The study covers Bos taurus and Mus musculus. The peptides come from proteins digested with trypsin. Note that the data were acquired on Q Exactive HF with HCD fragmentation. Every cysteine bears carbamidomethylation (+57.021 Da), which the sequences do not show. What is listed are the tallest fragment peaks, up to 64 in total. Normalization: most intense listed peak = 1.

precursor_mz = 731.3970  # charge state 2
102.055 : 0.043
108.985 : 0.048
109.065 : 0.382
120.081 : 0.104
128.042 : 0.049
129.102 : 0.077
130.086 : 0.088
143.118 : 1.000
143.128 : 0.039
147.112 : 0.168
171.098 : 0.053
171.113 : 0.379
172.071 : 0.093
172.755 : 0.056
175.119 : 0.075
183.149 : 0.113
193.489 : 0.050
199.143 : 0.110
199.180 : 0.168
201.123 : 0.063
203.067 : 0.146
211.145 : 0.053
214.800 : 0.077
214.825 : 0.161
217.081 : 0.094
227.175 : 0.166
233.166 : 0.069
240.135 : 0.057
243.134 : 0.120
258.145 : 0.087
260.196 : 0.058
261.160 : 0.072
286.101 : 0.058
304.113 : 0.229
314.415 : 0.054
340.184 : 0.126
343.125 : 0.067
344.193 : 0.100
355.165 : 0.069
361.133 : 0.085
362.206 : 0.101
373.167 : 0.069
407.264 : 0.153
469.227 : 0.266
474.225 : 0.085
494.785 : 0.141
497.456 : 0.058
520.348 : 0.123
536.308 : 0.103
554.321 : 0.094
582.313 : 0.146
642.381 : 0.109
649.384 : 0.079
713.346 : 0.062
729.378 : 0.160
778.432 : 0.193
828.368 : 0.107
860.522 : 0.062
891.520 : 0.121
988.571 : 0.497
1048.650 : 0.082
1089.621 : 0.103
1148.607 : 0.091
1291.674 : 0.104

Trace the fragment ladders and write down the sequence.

Precursor record: m/z 731.3970 | charge 2+ | neutral mass 1460.779 Da.

y ions read from the C-terminal end; the starting point is water plus a proton (19.018):
y1 147.112: +128.094 = K
y2 260.196: +113.084 = L/I
y3 407.264: +147.068 = F
y4 520.348: +113.084 = L/I
y5 649.384: +129.036 = E
y6 778.432: +129.048 = E
y7 891.520: +113.088 = L/I
y8 988.571: +97.051 = P
y9 1089.621: +101.050 = T
y11 1291.674: +202.053 = possibly D + S (order not shown)
Intact peptide (MH+) less the final y ion: 170.11 = possibly A + V, or G + L/I (order not shown)

Take a proton (1.007) as the start and read the b series from the N-terminus:
b2 171.113: +170.106 = possibly A + V, or G + L/I (order not shown)
b3 258.145: +87.032 = S
b4 373.167: +115.022 = D
b5 474.225: +101.058 = T

Sequence with mass gaps: <gap 170.106>SDTPLEELFLK. Mass does not tell L from I, so L stands for either.

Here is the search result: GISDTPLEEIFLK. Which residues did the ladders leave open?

170.106: GI, 170.106 by calculation
The peptide's calculated mass is 1460.776 Da.

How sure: 0.99
Peak labels: {"immonium E": 102.055, "immonium F": 120.081, "y1-H2O": 129.102, "y1-NH3": 130.086, "a2": 143.118, "y1": 147.112, "b2": 171.113, "internal PL-CO": 183.149, "internal IS": 201.123, "internal SD": 203.067, "internal PL": 211.145, "internal DT": 217.081, "internal IF-CO": 233.166, "b3-H2O": 240.135, "internal LE": 243.134, "b3": 258.145, "y2": 260.196, "internal IF": 261.160, "internal SDT-H2O": 286.101, "internal SDT": 304.113, "internal PLE": 340.184, "b4-H2O": 355.165, "b4": 373.167, "y3": 407.264, "internal PLEE": 469.227, "b5": 474.225, "y8++": 494.785, "y4": 520.348, "y9-H2O++": 536.308, "internal PLEEI": 582.313, "y5": 649.384, "internal PLEEIF": 729.378, "y6": 778.432, "y7": 891.520, "y8": 988.571, "y9": 1089.621, "y11": 1291.674}